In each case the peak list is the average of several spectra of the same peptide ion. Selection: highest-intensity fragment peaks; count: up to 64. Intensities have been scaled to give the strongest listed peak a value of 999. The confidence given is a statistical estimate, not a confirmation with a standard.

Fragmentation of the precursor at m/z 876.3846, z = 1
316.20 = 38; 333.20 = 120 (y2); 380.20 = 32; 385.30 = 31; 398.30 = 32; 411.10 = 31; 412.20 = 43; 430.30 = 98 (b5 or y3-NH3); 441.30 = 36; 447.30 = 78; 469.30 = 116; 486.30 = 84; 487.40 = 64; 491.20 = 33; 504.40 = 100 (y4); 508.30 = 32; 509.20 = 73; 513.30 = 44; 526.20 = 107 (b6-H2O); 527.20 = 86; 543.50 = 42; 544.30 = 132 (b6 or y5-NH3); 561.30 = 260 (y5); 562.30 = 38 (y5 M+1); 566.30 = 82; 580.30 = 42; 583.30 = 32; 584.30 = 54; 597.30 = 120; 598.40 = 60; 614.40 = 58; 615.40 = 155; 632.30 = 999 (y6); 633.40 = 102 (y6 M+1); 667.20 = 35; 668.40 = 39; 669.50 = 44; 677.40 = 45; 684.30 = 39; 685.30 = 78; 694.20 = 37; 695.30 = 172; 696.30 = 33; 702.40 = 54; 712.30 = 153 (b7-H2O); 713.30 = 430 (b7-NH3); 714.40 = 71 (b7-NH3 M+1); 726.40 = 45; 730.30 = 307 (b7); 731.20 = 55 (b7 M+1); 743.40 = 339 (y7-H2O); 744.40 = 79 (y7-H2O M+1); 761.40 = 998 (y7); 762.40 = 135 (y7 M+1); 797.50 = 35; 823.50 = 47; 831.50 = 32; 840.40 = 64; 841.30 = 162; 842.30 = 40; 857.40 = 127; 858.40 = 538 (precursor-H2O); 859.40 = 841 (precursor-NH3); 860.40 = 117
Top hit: DEAGGNWK (0.99)
Modifications: none | Bond coverage: 6 of 7 | Stretches of unproven order: G5-N6

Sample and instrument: organism=Escherichia coli. Spectra were acquired by CID fragmentation. MS2 resolution: low (0.5 m/z tolerance).